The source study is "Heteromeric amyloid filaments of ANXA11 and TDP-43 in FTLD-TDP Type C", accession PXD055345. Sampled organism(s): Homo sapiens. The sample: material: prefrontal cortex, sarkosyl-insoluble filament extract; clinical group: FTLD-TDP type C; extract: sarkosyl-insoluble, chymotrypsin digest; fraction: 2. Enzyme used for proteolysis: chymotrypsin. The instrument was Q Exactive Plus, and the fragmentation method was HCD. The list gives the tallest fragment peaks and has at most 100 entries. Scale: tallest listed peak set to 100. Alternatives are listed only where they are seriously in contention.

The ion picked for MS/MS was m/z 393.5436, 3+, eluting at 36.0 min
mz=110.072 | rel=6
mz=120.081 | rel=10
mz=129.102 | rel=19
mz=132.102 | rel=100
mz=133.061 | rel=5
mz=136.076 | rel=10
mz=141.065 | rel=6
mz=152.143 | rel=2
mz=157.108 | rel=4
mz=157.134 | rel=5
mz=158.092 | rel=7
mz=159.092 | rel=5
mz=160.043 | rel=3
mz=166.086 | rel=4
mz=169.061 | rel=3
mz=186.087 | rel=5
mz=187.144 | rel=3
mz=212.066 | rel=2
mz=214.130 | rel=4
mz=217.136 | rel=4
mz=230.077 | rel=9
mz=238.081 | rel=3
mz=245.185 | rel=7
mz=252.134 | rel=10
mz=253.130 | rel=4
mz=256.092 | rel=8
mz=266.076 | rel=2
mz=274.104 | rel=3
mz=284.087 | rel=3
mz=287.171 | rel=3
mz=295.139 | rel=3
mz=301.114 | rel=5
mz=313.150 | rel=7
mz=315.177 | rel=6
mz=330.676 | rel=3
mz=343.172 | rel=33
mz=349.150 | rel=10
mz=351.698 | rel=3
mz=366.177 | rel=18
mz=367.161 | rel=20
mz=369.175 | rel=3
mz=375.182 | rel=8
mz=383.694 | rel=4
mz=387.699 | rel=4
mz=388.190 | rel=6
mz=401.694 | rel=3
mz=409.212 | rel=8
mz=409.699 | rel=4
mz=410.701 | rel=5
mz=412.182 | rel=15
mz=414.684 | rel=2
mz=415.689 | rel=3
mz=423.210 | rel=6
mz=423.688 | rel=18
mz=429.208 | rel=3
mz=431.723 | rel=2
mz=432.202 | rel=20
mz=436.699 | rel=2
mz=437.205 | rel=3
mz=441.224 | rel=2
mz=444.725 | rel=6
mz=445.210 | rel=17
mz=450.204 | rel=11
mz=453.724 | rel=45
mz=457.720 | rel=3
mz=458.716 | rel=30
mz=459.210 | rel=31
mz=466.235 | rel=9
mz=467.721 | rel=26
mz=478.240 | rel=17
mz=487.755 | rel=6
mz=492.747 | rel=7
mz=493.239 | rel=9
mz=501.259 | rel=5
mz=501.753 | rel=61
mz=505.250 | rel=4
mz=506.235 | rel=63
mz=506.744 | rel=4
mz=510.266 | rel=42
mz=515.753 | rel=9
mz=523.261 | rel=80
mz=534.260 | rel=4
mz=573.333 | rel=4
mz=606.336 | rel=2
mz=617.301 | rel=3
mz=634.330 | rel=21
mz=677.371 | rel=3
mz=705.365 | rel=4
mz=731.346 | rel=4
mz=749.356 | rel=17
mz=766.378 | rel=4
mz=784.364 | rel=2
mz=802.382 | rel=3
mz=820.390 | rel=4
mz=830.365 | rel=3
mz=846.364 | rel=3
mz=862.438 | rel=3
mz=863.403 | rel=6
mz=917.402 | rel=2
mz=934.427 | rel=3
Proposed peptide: RGEYKDNALL
Est. probability: 99%
Modifications: none
Chemical formula: C51H83N15O17
Precursor mass error: -0.1 ppm
Explained intensity: 46%
Bonds covered: 8 of 9
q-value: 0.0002
Source protein: Syntaxin-binding protein 1 (STXBP1, P61764)
Residues: 192-201
Observed mass: 1177.609 Da
Peak assignments:
y1 +L: 132.102
y2 +L: 245.185
b2 +RG: 214.130
b3 +E: 343.172
b4 +Y: 506.235
b5 +K: 634.330
b6 +D: 749.356
b6++: 375.182
b7 +N: 863.403
b7++: 432.202
b8 +A: 934.427
b8++: 467.721
b5-NH3: 617.301
b6-H2O: 731.346
b6-H2O++: 366.177
b7-NH3++: 423.688
b8-NH3: 917.402
b8-H2O++: 458.716
b8-NH3++: 459.210
b9-NH3++: 515.753
a3: 315.177
a4: 478.240
a5: 606.336
NA-CO internal: 158.092
NA internal: 186.087
DN internal: 230.077
DNA internal: 301.114
KDNA internal: 429.208
imm Y: 136.076